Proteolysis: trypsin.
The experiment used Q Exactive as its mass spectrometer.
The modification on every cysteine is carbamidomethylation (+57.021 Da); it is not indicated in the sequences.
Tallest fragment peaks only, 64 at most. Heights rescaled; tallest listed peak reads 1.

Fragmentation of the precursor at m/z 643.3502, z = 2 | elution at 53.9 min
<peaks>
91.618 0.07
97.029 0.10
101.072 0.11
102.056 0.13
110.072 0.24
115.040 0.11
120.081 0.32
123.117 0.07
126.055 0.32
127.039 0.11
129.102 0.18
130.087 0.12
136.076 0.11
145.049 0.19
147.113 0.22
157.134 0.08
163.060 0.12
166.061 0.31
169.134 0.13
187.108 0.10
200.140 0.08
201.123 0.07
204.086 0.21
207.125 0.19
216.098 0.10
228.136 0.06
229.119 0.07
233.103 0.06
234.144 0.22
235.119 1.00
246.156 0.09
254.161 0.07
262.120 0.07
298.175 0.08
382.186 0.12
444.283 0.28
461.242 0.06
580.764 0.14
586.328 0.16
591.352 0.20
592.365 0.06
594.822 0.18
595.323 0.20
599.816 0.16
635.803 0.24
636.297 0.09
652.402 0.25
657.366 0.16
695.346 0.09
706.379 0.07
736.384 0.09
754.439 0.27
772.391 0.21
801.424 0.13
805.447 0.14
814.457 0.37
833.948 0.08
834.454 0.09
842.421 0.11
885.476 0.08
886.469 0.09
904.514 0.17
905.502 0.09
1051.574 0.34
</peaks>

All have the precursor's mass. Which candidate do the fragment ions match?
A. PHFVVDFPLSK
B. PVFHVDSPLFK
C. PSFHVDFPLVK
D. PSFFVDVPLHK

PHFVVDFPLSK, listed as A. Series b and y, matched ions: 13 for A, 6 for B, 2 for C and 2 for D.

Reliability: 99%
Marked peaks: b2 (235.12), y9 (1051.57), imm F (120.08), y4 (444.28), imm H (110.07), y2 (234.14), y1 (147.11), y10^2+ isotope (595.32), y5 (591.35), a2 (207.13), y1-H2O (129.10), y10^2+ (594.82), y8 (904.51), y7 (805.45), y1-NH3 (130.09), b3 (382.19), b7 (842.42), b6 (695.35), int. PLS (298.18), y6 (706.38), b8-H2O^2+ (461.24)